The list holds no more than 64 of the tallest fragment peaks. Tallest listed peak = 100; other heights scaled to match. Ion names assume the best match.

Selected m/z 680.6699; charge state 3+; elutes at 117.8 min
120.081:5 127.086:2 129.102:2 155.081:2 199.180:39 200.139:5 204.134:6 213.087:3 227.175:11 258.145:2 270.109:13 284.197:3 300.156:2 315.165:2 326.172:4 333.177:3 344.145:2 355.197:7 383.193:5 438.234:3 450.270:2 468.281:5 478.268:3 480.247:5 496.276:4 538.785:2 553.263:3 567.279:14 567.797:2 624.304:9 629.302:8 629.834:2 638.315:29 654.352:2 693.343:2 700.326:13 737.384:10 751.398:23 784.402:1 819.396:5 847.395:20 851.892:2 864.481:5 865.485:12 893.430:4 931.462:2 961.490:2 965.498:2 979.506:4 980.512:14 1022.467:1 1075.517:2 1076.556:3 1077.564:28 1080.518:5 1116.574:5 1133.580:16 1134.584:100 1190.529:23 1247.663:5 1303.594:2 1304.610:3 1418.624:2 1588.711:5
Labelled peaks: 438.23 (y3), 553.26 (y4), 624.30 (y5), 737.38 (y6), 965.50 (y8), 1080.52 (y9), 700.33 (b6), 847.40 (b7), 1075.52 (b9), 1190.53 (b10), 1303.59 (b11), 129.10 (y1-H2O), 258.15 (y2-NH3), 819.40 (a7), 120.08 (imm. F)
Candidate sequences: {"REEVDAFLDDIIADYQK": "99%"}
PTMs: none; Theoretical neutral mass: 2038.9848 Da; Precursor mass error: +1.5 ppm; Intensity explained: 20%; Backbone bonds with an ion: 9 of 16; Observed mass: 2038.988 Da; Order not shown by the fragments: R1-A6, Y15-K17

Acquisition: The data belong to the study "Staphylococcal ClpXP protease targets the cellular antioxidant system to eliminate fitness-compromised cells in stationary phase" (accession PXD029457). Source organism: Staphylococcus aureus. 100 µg protein reduced (DTT), alkylated (iodoacetamide), trypsin digested, C18 cleaned; 500 ng on 50 cm PepMap C18 nanoLC, 155 min gradient; Orbitrap Fusion Lumos DDA, HCD, MS1 120k, MS2 30k. Digestion protease: trypsin. The instrument in this experiment was Orbitrap Fusion Lumos.